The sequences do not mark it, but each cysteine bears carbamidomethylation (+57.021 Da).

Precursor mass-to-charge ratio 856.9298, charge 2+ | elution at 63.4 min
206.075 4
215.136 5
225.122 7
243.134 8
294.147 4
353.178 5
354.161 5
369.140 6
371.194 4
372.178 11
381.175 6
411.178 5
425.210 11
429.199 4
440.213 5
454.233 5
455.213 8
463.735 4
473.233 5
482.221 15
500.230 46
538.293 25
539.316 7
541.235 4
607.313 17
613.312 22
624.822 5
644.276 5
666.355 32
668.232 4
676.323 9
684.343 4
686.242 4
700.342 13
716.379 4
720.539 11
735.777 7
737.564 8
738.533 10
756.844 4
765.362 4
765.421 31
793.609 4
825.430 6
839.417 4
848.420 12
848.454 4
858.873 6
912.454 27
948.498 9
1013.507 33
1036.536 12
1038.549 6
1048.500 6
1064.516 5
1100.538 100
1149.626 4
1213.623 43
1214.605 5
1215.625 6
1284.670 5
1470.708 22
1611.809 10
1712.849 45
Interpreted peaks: 215.14 a(2), 225.12 b(2)-H2O, 243.13 b(2), 354.16 b(3)-H2O, 372.18 b(3), 425.21 y(3), 429.20 b(4), 482.22 b(5)-H2O, 500.23 b(5), 538.29 y(4), 607.31 y(10)(2+), 613.31 b(6), 666.36 y(5), 700.34 b(7), 765.42 y(6), 848.42 precursor-NH3(2+), 848.45 y(7)-CH4SO, 912.45 y(7), 1013.51 y(8), 1036.54 y(9)-CH4SO, 1100.54 y(9), 1149.63 y(10)-CH4SO, 1213.62 y(10), 1284.67 y(11), 1470.71 y(13), 1712.85 precursor
Putative IDs:
1. ELEGALSTM[Oxidation]VQLYSR (very strong)
Modified residues: oxidation on M9; Error: -0.0 ppm; Matched intensity: 72%; Bond coverage: 11 of 14; Source protein: Lipocalin 15 (LCN15, A0AAA9T3V5); Protein positions: 127-141; Taxon: Bos taurus

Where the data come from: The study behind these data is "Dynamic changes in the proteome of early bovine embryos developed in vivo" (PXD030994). The sample is from Bos taurus. Cleavage enzyme: trypsin. Analysis was carried out on timsTOF Pro.